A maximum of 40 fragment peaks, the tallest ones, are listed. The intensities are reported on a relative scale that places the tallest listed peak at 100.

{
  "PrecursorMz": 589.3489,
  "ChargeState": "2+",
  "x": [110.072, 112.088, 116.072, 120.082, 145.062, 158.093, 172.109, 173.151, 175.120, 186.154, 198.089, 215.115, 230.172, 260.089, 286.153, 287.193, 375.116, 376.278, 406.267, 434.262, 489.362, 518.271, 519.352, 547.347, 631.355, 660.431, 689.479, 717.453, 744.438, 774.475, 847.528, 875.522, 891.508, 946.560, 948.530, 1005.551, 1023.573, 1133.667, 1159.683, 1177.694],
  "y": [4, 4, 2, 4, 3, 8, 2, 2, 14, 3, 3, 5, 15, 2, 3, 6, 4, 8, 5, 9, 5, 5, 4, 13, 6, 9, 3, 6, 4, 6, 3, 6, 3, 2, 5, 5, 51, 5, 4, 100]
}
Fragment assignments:
y1+ +R	175.120
y6+	518.271
y7+ +L	631.355
y8+ +L	744.438
y9+ +F	891.508
b1+ +(+229.16)-G	287.193
b2+ +F	434.262
b3+ +L	547.347
b4+ +L	660.431
b5+ +G	717.453
b6+ +G	774.475
b7+ +T	875.522
b8+ +A	946.560
y1-NH3+	158.093
y2-NH3+	215.115
y3-NH3+	286.153
a2+	406.267
a3+	519.352
a7+	847.528
p+	1177.694
imm(R-NH3)	112.088
imm(F)	120.082
cleaved tag	230.172
ID: (+229.16)-GFLLGGTAGR
Confidence: 0.99
Formula: C50[13C]4H89N14[15N]O14
Theoretical neutral mass: 1176.6818 Da
Precursor mass error: +1.2 ppm
Bonds covered: 9 of 9
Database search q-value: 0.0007
From protein: Pyruvate dehydrogenase E1 component (pdhA, Q59097)
Location: 628-637
Taxon: Cupriavidus necator
Precursor neutral mass: 1176.683 Da
Order taken from the database: none

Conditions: Sample organism: Cupriavidus necator H16. Enzyme used for proteolysis: trypsin. Acquired on Q Exactive. Peaks come from MaxQuant's processed lists, in which most multiply charged fragments are given as 1+.